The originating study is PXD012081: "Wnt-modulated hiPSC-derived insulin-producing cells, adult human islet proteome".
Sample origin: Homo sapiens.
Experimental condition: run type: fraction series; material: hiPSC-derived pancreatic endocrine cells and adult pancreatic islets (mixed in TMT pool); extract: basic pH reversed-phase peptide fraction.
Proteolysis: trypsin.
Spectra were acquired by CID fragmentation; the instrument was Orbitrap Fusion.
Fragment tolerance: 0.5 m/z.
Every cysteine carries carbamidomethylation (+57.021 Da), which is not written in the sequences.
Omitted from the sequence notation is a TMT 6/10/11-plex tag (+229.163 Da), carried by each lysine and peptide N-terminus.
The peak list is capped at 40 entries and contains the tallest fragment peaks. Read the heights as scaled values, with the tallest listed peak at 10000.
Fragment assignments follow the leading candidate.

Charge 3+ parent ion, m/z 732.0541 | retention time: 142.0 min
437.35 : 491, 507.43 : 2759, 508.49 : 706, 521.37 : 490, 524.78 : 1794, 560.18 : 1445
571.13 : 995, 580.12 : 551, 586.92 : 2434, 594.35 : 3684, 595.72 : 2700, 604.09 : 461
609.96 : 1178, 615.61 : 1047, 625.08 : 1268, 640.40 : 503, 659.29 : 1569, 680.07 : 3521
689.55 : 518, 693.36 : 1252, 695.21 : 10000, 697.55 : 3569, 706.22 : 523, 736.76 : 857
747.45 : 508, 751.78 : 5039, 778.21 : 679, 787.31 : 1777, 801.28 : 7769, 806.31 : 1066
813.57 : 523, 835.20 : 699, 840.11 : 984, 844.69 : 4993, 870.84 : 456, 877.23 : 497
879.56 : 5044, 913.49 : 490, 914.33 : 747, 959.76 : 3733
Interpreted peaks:
- y5, 594.35
- y6, 693.36
- y7, 806.31
- y12++, 609.96
- b5, 747.45
- b9++, 560.18
- b10++, 595.72
- b11++, 659.29
- b12++, 695.21
- b13++, 751.78
- b14++, 801.28
- b15++, 844.69
- a3 or y4, 507.43
Potential peptides:
1) GTFLVTQAAAQALVSN(deam)GCR: 85%
PTMs: deamidation on N16 | Matched intensity: 55% | Precursor neutral mass: 2193.140 Da